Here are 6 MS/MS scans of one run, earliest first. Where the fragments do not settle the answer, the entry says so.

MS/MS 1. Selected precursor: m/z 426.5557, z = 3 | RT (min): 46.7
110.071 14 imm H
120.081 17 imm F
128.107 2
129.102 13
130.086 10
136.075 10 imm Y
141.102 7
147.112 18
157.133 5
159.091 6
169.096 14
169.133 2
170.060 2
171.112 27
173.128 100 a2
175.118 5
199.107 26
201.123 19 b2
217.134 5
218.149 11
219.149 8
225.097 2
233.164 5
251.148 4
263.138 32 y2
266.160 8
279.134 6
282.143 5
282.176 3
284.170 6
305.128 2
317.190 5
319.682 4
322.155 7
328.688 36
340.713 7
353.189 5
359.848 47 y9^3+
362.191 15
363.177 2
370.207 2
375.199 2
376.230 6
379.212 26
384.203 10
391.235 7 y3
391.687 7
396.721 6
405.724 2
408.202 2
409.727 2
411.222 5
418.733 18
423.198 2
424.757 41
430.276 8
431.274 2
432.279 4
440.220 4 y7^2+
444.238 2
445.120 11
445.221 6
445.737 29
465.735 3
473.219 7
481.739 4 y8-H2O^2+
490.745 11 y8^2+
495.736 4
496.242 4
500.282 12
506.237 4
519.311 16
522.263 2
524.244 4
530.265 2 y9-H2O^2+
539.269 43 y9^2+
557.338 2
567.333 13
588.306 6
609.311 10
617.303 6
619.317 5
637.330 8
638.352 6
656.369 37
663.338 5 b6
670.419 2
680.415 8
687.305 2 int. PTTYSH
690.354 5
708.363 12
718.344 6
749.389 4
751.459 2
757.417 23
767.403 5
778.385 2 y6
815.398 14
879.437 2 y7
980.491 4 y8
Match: SLPTTYSHKPF
Reliability: 0.99
Share of listed intensity explained: 32%
From protein: Ankyrin-3 (Ank3, O70511)
Residues: 1488-1498
Precursor neutral mass: 1276.645 Da
Peptide ends: one end was not made by the enzyme
Residues whose order the peaks leave open: S1-L2, S7-H8, P10-F11

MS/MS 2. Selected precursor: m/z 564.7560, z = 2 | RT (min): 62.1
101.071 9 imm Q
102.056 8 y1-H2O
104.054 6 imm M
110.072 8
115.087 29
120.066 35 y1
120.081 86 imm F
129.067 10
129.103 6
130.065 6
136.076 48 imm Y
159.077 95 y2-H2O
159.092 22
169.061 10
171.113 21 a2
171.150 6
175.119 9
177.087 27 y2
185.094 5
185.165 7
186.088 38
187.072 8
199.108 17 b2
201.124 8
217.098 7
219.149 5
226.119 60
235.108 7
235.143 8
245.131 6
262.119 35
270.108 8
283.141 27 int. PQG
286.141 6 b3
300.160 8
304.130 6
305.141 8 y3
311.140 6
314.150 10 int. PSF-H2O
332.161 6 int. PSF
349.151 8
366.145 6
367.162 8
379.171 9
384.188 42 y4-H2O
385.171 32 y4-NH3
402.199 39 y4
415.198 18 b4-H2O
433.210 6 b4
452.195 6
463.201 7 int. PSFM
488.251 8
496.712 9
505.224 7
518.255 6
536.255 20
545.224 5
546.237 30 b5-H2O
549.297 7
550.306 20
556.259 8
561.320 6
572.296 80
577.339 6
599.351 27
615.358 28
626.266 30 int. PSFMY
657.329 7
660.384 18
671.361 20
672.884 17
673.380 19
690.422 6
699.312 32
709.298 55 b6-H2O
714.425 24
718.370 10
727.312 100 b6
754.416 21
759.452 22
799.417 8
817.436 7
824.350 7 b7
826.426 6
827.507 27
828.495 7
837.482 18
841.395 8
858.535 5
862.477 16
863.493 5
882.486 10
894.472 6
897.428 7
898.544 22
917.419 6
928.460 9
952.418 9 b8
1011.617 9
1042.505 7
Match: TPSFMYPQGT
Reliability: 0.99
Share of listed intensity explained: 44%
From protein: Neurofascin (Nfasc, P97685)
Residues: 243-252
Precursor neutral mass: 1127.497 Da
Peptide ends: one end was not made by the enzyme
Residues whose order the peaks leave open: T1-P2, M5-Y6

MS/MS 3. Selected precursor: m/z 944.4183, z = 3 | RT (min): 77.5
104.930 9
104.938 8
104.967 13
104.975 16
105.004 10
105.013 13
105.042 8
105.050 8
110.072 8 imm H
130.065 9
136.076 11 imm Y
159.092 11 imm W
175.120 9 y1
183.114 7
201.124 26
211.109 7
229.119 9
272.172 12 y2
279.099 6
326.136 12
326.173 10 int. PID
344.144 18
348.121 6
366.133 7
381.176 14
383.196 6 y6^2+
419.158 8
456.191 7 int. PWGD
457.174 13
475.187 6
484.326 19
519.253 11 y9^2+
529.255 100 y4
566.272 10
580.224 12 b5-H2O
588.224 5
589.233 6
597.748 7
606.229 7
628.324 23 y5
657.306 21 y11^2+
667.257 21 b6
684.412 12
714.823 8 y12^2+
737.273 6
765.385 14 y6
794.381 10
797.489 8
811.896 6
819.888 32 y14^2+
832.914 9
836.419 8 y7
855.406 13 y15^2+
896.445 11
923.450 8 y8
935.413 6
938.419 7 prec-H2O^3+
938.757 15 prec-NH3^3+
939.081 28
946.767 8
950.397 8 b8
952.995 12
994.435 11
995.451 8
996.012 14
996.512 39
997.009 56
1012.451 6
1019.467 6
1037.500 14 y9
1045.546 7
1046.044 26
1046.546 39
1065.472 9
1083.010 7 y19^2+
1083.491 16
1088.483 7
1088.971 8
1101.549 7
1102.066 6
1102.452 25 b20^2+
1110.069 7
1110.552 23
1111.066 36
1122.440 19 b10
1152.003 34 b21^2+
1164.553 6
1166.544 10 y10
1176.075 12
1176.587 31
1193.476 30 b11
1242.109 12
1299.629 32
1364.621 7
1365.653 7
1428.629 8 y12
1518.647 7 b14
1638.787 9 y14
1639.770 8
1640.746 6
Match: M[+15.9949]MYGVS[-18.0106]PWGDAPIDFENSAHVPC[+57.0215]PR
Reliability: 0.45
Also possible: MM[+15.9949]YGVS[-18.0106]PWGDAPIDFENSAHVPC[+57.0215]PR (0.25); M[+15.9949]MYGVSPWGD[-18.0106]APIDFENSAHVPC[+57.0215]PR (0.10); something unlisted (0.20)
The peaks do not settle the modification site.
Precursor neutral mass: 2830.233 Da

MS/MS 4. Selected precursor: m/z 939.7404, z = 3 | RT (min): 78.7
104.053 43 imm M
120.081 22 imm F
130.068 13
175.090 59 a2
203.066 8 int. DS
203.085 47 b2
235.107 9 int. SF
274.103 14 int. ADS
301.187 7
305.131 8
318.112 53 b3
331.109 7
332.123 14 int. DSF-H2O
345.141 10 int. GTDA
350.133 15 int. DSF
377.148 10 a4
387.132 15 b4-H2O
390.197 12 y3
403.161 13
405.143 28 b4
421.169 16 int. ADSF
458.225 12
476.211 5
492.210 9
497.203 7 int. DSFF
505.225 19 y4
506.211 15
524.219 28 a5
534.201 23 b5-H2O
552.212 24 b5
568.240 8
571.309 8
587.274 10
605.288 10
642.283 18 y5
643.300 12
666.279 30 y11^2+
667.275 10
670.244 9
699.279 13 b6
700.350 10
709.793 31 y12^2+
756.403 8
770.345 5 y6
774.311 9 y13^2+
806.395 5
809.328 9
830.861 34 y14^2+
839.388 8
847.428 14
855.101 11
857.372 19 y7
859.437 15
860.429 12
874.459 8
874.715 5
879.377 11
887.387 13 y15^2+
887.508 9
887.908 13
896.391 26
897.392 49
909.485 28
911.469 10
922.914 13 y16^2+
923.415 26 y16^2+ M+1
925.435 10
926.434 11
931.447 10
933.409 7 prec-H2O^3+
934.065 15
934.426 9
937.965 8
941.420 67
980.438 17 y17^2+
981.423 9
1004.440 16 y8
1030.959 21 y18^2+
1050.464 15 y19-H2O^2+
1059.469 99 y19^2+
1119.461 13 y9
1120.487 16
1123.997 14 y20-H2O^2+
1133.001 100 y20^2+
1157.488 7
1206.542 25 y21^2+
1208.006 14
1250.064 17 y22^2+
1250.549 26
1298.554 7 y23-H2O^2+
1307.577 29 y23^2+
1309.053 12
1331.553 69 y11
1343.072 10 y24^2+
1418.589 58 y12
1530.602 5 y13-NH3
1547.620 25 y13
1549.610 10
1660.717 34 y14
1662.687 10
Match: MADSFFGTDAILESPDDFSQHDQDK via the M+1 peak
Reliability: 0.99
Share of listed intensity explained: 66%
From protein: Ankyrin-3 (Ank3, O70511)
Residues: 2089-2113
Precursor neutral mass: 2816.199 Da (M+1 peak)
Residues whose order the peaks leave open: P15-D16, Q23-K25

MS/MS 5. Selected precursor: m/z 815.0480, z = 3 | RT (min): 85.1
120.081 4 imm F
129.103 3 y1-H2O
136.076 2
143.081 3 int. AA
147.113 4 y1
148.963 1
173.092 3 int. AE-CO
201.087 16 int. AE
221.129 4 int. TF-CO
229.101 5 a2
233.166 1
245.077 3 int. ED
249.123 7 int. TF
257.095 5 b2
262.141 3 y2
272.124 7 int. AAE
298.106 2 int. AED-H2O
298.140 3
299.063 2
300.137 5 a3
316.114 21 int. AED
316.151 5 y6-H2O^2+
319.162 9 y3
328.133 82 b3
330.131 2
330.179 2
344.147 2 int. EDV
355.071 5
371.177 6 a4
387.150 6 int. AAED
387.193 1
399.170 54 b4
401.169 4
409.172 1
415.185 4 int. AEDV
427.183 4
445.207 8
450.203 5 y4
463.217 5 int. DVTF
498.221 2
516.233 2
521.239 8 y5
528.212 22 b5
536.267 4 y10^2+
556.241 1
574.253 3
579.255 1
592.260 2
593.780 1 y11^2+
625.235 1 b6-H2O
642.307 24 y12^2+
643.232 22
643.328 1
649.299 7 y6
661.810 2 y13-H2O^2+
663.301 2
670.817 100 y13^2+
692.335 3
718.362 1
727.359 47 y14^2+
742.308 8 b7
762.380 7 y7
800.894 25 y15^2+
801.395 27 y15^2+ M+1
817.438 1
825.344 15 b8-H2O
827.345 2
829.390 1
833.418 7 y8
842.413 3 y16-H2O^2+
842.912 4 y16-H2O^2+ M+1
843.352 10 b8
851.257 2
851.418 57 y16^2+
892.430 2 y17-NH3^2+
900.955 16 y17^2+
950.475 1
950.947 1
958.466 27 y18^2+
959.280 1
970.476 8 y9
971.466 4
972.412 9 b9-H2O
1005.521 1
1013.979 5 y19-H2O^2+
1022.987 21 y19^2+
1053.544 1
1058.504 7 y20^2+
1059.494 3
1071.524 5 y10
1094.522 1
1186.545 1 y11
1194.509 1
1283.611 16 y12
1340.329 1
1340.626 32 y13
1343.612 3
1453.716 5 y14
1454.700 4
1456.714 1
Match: C[+39.9949]LAAEDVTFIGPDTHAIQAMGDK
Reliability: 0.75
Also possible: something unlisted (0.25)
Precursor neutral mass: 2442.122 Da

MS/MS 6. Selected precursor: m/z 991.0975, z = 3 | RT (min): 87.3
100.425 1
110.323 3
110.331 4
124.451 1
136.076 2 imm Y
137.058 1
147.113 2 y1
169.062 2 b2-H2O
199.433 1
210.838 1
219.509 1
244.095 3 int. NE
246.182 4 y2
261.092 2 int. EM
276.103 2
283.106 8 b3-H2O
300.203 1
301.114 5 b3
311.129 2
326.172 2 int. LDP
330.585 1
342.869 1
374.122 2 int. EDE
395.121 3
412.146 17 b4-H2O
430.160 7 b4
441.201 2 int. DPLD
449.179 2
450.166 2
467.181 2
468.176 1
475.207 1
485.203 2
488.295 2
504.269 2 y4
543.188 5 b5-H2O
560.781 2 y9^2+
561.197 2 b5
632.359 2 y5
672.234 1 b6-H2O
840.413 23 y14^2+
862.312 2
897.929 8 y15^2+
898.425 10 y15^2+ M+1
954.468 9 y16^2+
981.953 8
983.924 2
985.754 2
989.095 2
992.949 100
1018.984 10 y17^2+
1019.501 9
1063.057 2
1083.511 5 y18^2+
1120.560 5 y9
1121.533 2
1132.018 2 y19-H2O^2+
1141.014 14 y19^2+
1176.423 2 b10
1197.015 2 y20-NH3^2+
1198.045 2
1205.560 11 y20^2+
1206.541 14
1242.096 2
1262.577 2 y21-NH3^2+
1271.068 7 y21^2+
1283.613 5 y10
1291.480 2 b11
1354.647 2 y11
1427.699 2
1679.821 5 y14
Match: EGNEMEDEELDPLDAYMEEVKEEVK via the M+1 peak
Reliability: 0.99
Share of listed intensity explained: 51%
From protein: Probable ATP-dependent RNA helicase DDX46 (Ddx46, Q62780)
Residues: 216-240
Precursor neutral mass: 2970.271 Da (M+1 peak)
Residues whose order the peaks leave open: E1-N3, P12-D14, M17-V20

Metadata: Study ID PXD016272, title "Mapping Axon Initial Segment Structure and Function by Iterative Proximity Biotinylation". The specimen is from Rattus norvegicus. The study maps the proteome of the neuronal axon initial segment by proximity biotinylation in cultured rat hippocampal neurons. BirA* was fused to NF186, Ndel1 or Trim46 to target membrane, cytosolic and microtubule compartments, with a non-targeted mutant (NF186 lacking FIGQY) or a reversed fusion orientation as comparison. Biotinylated proteins were captured on streptavidin and quantified by spectral counts. Experimental condition: strain: Sprague-Dawley; material: primary hippocampal neurons; extract: streptavidin pull-down of biotinylated proteins. The sample was digested using trypsin. Fragmentation used: HCD.